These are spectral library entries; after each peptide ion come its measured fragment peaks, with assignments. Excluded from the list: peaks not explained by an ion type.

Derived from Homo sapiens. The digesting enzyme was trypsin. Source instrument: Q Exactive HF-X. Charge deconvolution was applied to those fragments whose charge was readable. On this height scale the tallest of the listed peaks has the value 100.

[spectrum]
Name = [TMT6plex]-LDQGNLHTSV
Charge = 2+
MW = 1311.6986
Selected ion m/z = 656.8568
|m/z|Intensität %|Zuordnung|
|---:|---:|---:|
|110.071|100|immonium H|
|161.092|3|int TS-CO|
|189.087|4|int TS|
|205.118|2|y_2|
|221.103|3|int HT-H2O|
|230.170|40|whole tag|
|239.114|9|int HT|
|251.150|4|int LH|
|315.259|3|a_1|
|343.254|4|b_1|
|425.214|9|y_4-H2O|
|443.225|3|y_4|
|458.281|21|b_2|
|545.796|4|b_8-H2O++|
|554.800|3|b_8++|
|586.341|8|b_3|
|643.361|9|b_4|
|729.410|12|a_5|
|757.405|64|b_5|
|842.494|25|a_6|
|870.488|43|b_6|
|979.552|7|a_7|
|1007.547|8|b_7|
|1195.624|4|b_9|
How sure: 0.99